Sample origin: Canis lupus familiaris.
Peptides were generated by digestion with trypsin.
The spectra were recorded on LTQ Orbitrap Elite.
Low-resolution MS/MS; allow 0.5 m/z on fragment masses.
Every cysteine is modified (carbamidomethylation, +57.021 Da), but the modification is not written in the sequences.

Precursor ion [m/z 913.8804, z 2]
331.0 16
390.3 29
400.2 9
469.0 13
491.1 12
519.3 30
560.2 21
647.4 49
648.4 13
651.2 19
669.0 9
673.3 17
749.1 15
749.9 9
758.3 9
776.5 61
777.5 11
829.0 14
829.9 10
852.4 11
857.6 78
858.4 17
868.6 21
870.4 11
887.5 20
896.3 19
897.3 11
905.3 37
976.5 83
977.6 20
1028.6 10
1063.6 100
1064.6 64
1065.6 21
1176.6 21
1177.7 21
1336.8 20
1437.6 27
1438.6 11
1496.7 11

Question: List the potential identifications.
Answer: {"[+42.0106]-AGCCCLSAEEKESQR": 0.99}

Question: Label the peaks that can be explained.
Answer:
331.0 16 ?
390.3 29 y3
400.2 9 ?
469.0 13 ?
491.1 12 b4
519.3 30 y4
560.2 21 ?
647.4 49 y5
648.4 13 y5 M+1
651.2 19 b5
669.0 9 y11 2+
673.3 17 ?
749.1 15 y12 2+
749.9 9 ?
758.3 9 ?
776.5 61 y6
777.5 11 y6 M+1
829.0 14 y13 2+
829.9 10 ?
852.4 11 ?
857.6 78 y14 2+
858.4 17 ?
868.6 21 ?
870.4 11 ?
887.5 20 y7-H2O
896.3 19 ?
897.3 11 ?
905.3 37 ?
976.5 83 y8
977.6 20 y8 M+1
1028.6 10 ?
1063.6 100 y9
1064.6 64 y9 M+1
1065.6 21 ?
1176.6 21 y10
1177.7 21 ?
1336.8 20 y11
1437.6 27 b12
1438.6 11 b12 M+1
1496.7 11 y12

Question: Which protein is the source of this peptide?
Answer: Guanine nucleotide-binding protein subunit alpha (GNAQ, A0A8C0PUS3), residues 6 to 20; it is shared, with other genes numbering 1.

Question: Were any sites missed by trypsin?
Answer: The chain stayed uncut after K11, which makes 1.

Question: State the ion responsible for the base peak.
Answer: That's y9 at m/z 1063.6, in other words the last 9 residues (SAEEKESQR), charge 1+.

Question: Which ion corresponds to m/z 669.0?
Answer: At m/z 669.0 the ion is y11 2+, which denotes the last 11 residues (CLSAEEKESQR), charge 2+.